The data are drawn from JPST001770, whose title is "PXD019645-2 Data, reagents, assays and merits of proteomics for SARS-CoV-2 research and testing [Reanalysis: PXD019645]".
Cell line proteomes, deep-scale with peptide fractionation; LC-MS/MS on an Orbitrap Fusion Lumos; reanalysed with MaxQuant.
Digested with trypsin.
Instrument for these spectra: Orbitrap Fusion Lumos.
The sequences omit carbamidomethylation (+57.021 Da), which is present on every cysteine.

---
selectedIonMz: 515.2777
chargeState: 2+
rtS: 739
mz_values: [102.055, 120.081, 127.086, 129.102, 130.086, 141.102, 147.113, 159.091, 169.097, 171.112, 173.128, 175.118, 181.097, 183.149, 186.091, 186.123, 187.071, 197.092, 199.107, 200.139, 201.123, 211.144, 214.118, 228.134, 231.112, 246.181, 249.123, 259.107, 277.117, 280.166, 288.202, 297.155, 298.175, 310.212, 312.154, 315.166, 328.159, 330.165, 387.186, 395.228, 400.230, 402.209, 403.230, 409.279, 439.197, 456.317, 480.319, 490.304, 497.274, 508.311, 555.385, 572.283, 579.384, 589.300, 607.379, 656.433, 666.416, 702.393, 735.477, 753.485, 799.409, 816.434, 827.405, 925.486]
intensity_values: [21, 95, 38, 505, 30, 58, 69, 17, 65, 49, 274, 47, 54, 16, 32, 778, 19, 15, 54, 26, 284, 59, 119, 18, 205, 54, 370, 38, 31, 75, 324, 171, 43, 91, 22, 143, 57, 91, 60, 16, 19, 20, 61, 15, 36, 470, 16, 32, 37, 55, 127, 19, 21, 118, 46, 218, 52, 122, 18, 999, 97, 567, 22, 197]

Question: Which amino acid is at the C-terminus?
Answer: R = arginine.

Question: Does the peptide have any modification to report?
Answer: Negative.

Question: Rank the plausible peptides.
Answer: NVNLWDLR - 99%

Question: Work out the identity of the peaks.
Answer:
a2+ 186.123
y6+ 816.434
y2+ 288.202
y5+ 702.393
b2+ 214.118
y6-NH3+ 799.409
y3+ 403.230
b3+ 328.159
y1+ 175.118
y4-NH3+ 572.283
imm. W 159.091
b2-NH3+ 197.092

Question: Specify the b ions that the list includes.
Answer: b2 and b3.